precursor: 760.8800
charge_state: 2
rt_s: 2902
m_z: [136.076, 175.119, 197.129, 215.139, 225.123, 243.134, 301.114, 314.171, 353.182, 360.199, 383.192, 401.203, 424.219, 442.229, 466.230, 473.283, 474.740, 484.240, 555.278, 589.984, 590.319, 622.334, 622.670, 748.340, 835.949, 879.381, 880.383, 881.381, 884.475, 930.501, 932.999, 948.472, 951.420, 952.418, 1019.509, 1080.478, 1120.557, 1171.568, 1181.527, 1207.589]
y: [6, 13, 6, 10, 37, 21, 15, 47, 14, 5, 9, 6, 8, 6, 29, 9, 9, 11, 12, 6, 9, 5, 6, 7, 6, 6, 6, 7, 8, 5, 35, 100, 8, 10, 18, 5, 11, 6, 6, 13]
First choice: [Acetyl]-TVASTAPAFC[Carbamidomethyl]QGIR
Estimated probability: 0.99
Modifications: acetylation on the N-terminus and carbamidomethylation on C10; Mass error: +0.1 ppm; Matched intensity: 64%; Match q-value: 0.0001; Taxon: Synechocystis sp.; Residues the ladder does not order: T1-V2, P7-C10, Q11-I13
Fragment assignments:
175.119	y1+
473.283	y4+
948.472	y8+
474.740	y8++
1019.509	y9+
1120.557	y10+
1207.589	y11+
243.134	b2+
314.171	b3+
401.203	b4+
466.230	y8-NH3++
225.123	b2-H2O+
383.192	b4-H2O+
484.240	b5-H2O+
555.278	b6-H2O+
215.139	a2+

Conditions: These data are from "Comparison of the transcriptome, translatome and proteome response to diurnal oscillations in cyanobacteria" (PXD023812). organism=Synechocystis sp. PCC 6803 substr. GT-I. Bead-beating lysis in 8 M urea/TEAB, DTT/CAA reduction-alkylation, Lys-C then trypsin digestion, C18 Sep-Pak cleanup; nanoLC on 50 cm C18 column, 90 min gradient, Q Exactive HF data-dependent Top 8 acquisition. The sample: strain: PCC 6803 substrain GT-I; material: cells; medium: BG-11; setting: turbidostat photobioreactor, artificial day-night light regime, 7% CO2. Protein cleavage by trypsin. Spectra from Q Exactive HF, fragmentation method HCD.